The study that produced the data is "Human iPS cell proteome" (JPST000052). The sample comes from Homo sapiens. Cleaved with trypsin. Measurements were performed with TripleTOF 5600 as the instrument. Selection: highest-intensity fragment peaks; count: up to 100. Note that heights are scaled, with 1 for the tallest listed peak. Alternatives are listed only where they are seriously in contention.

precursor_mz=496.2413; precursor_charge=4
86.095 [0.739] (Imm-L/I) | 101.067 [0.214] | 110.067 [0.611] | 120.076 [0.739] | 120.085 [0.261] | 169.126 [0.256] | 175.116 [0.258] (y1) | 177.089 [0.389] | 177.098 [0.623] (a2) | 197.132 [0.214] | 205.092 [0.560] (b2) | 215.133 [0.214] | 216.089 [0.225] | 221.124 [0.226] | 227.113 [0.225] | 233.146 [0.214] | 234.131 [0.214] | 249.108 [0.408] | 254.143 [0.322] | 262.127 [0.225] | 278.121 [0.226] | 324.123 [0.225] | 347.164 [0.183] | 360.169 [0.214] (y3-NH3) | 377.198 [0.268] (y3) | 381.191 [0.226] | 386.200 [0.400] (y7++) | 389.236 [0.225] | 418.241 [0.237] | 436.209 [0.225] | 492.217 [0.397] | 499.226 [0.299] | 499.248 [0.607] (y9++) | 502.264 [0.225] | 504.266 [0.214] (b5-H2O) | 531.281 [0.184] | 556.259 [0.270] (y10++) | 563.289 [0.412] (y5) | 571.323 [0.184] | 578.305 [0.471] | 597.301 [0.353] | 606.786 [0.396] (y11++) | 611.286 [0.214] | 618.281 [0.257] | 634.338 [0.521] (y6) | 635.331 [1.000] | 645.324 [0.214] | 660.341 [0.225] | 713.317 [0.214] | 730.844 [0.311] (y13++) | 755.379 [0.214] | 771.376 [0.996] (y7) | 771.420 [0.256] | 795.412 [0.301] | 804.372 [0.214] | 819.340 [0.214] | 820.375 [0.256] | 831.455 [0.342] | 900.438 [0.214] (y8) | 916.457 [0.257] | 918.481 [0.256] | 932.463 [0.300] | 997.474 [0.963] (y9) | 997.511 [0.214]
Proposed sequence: GFGFITFTNPEHASVAMR
Est. probability: 99%
Mods: none
Precursor mass error: -7.8 ppm
Explained intensity: 37%
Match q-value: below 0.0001
From protein: RNA-binding protein 3 (RBM3, P98179)
Residues: 48-65
Species: Homo sapiens
Neutral mass: 1980.936 Da
Order not fixed by the main ion series: G1-F2, G3-I5, T6-F7, S14-V15, A16-M17